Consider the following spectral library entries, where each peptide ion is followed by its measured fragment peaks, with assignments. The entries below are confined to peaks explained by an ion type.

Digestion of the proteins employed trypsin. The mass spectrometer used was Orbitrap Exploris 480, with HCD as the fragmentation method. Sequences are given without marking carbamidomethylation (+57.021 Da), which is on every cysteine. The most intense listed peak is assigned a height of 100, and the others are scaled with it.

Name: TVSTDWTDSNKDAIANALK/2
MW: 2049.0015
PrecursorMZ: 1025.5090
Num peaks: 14
129.102 100 y1-H2O
147.113 56 y1
173.129 43 a2
201.122 38 b2
504.227 28 b5
516.318 37 y5
773.895 43 y14++
881.922 38 y16++
895.913 28 b17++
925.449 88 y17++
1016.503 97 precursor-H2O++
1144.645 29 y11
1259.643 28 y12
1360.706 62 y13
How sure: 0.99

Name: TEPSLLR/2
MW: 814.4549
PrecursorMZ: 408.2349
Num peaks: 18
102.055 3 immonium E
157.097 3 internal PS-CO
167.081 2 internal PS-H2O
175.119 7 y1
185.092 11 internal PS
203.102 58 a2
213.087 1 b2-H2O
231.097 23 b2
280.165 2 internal PSL-H2O
288.204 3 y2
293.189 54 y5++
298.174 2 internal PSL
401.287 6 y3
488.319 21 y4
567.364 2 y5-H2O
568.347 4 y5-NH3
585.371 100 y5
696.404 1 y6-H2O
How sure: 0.99